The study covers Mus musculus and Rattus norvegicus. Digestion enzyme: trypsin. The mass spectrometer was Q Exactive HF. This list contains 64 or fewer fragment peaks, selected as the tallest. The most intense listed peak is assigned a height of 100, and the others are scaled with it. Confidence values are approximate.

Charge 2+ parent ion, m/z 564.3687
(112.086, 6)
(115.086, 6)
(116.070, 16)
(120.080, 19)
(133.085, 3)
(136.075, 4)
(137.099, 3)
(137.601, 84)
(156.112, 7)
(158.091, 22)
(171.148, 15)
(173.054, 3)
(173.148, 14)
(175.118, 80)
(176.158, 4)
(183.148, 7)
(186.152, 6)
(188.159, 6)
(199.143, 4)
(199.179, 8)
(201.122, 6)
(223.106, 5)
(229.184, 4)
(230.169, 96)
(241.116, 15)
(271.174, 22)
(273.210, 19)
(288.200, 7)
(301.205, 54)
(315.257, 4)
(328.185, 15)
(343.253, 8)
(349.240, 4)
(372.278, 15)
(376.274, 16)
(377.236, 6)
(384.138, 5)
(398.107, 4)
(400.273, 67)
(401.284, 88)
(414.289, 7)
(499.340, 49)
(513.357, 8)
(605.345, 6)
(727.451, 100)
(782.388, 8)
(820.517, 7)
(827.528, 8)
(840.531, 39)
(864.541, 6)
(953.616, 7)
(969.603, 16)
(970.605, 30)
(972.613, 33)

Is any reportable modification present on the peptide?
Yes, modified as follows: a TMT 6/10/11-plex tag on the N-terminus.

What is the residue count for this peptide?
8 residues.

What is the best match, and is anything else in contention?
* [TMT6plex]-AVVLDLLR, secure

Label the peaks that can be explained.
175.118 y1+ +R; 288.200 y2+ +L; 401.284 y3+ +L; 827.528 y7+; 301.205 b1+ +[TMT6plex]-A; 400.273 b2+ +V; 499.340 b3+ +V; 727.451 b5+ +LD; 840.531 b6+ +L; 953.616 b7+ +L; 158.091 y1-NH3+; 271.174 y2-NH3+; 273.210 a1+; 372.278 a2+; 171.148 internal VV-CO; 199.143 internal VV; 328.185 internal VLD; 112.086 Imm-R-NH3; 230.169 tag ion